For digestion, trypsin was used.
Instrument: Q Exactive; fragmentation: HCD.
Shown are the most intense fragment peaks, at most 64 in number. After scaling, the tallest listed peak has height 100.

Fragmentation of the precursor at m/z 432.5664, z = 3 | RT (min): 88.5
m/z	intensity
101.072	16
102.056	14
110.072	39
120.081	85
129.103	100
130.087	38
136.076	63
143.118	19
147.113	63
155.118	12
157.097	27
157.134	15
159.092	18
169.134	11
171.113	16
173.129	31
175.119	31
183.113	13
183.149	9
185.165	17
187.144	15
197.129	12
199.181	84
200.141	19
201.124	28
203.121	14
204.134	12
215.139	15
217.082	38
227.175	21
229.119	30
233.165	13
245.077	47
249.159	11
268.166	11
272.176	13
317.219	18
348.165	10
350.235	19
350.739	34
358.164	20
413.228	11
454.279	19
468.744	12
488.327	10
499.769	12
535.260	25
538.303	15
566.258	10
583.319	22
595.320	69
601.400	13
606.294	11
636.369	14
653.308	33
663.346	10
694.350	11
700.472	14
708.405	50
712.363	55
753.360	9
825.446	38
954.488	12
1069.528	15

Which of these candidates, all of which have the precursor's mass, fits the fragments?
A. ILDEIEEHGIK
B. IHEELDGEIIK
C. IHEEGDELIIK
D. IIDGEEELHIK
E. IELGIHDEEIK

Answer: A (ILDEIEEHGIK). Matched fragment ions of the b and y series: 11 for A, 2 for B, 3 for C, 5 for D and 1 for E.

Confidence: 99%
Labelled peaks:
mz,ion
102.06,immonium E
110.07,immonium H
129.10,y1-H2O
130.09,y1-NH3
147.11,y1
199.18,a2
227.18,b2
317.22,y3
358.16,int LDE
413.23,y7^2
454.28,y4
468.74,y8-H2O^2
535.26,y9^2
583.32,y5
694.35,y6-H2O
712.36,y6
825.45,y7
954.49,y8
1069.53,y9